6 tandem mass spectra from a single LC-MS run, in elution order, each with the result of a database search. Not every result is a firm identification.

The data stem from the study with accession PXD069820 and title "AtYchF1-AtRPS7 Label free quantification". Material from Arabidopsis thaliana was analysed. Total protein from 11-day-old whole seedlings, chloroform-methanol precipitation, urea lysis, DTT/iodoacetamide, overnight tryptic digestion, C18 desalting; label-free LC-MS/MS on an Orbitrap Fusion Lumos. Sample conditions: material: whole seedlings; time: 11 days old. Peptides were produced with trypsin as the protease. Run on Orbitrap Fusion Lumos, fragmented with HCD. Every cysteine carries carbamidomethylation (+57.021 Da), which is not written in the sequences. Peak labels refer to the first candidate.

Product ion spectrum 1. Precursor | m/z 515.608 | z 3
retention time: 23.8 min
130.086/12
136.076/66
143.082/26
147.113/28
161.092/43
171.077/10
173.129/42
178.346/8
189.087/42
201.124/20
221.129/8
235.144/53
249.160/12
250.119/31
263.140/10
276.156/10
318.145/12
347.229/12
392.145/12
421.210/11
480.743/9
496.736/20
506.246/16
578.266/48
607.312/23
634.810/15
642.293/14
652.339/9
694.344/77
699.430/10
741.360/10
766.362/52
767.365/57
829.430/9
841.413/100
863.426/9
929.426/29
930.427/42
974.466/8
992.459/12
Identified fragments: 147.113 = y1 +K, 974.466 = y8, 201.124 = b2 +TV, 130.086 = y1-NH3, 173.129 = a2, 136.076 = imm Y
Leading candidate: TVAVTVNGEIYNHK
Confidence: 60%
Neutral mass: 1543.802 Da
Probable co-eluting peptide: STFSMETVK (2+), giving 189.087 = b2, 347.229 = y3, 607.312 = y5, 694.344 = y6, 841.413 = y7

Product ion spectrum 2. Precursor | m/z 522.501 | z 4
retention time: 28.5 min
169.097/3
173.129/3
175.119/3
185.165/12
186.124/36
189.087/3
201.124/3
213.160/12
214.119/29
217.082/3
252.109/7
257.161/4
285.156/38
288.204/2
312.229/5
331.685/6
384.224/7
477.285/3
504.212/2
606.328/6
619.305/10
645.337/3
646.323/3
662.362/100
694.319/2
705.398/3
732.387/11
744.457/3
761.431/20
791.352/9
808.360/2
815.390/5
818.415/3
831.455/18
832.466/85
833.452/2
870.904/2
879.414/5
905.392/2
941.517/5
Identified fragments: 477.285 = y4, 606.328 = y5 +E, 705.398 = y6 +V, 815.390 = y13^2, 879.414 = y14^2 +Q, 201.124 = b2 +LS, 870.904 = y14-NH3^2, 173.129 = a2
Leading candidate: LSEQTERYDEMVEAMKK
Confidence: 90%
Intensity explained: 6% | Neutral mass: 2085.975 Da

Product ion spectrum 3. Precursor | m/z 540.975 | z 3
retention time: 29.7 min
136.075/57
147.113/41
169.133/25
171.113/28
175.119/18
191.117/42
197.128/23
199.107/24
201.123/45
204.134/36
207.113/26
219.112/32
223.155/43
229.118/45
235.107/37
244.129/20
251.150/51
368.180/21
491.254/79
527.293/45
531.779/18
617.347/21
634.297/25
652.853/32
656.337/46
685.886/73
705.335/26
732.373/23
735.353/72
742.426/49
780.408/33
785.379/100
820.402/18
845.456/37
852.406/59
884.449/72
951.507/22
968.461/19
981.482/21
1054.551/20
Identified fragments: 147.113 = y1 +K, 204.134 = y2 +G, 685.886 = y12^2, 742.426 = y13^2 +L, 251.150 = b2 +HL, 652.853 = b11^2, 223.155 = a2
Leading candidate: HLLLAIRNDEELGK
Confidence: 90%
Intensity explained: 21% | Neutral mass: 1619.903 Da

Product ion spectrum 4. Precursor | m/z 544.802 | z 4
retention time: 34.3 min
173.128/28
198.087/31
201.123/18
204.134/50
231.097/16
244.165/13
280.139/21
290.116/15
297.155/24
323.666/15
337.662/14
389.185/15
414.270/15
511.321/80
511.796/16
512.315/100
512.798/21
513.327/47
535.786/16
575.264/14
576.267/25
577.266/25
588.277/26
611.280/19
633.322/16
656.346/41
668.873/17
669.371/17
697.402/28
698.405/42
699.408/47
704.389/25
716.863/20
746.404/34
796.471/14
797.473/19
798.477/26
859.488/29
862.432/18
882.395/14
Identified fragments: 244.165 = y2 +PK, 668.873 = y11^2, 704.389 = y12^2 +A, 656.346 = b7, 669.371 = y5-H2O, 859.488 = y16-H2O^2
Leading candidate: ARVNSAGIASALIQHEWKPK
Confidence: 60%
Neutral mass: 2175.179 Da

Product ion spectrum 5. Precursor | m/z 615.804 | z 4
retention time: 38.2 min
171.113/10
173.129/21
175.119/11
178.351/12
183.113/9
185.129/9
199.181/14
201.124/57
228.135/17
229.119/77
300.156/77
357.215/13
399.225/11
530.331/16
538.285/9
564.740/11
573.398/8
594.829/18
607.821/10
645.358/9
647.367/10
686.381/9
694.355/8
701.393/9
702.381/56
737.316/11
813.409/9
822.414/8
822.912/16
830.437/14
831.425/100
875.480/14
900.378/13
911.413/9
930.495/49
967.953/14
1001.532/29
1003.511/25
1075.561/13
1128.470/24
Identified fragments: 737.316 = y6, 900.378 = y7 +Y, 1128.470 = y9 +PM, 564.740 = y9^2, 911.413 = y15^2, 967.953 = y16^2 +L, 228.135 = b2 +LN
Leading candidate: LNNAILAEDKHLPMYDEMSQK
Confidence: 90%
Intensity explained: 11% | Neutral mass: 2459.187 Da
Probable co-eluting peptide: DLAVEGNEIIR (2+), giving 175.119 = y1, 229.119 = b2, 300.156 = b3, 399.225 = b4, 530.331 = y4, 701.393 = y6, 830.437 = y7

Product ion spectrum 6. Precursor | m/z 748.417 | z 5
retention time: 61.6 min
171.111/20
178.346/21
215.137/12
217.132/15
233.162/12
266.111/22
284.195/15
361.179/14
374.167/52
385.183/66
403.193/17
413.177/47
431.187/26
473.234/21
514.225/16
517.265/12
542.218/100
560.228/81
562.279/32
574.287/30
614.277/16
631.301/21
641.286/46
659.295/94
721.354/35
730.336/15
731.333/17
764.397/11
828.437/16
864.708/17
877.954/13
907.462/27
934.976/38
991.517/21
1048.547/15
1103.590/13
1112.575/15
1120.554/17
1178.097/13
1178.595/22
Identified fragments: 361.179 = y3 +GER, 517.265 = y5 +GV, 574.287 = y6 +G, 721.354 = y7 +F, 907.462 = y9 +SV, 1120.554 = y12 +GGV, 764.397 = y16^2, 877.954 = y18^2 +NI, 934.976 = y19^2 +N, 991.517 = y20^2 +I, 1112.575 = y22^2 +EL, 1178.097 = y23^2 +M, 171.111 = b2 +IG, 284.195 = b3 +L, 1103.590 = y22-H2O^2, 374.167 = int IME, 1178.595 = y23^2 isotope
Leading candidate: IGLFGGAGVGKTVLIMELINNIAKAHGGVSVFGGVGER
Confidence: 90%
Intensity explained: 33% | Neutral mass: 3737.049 Da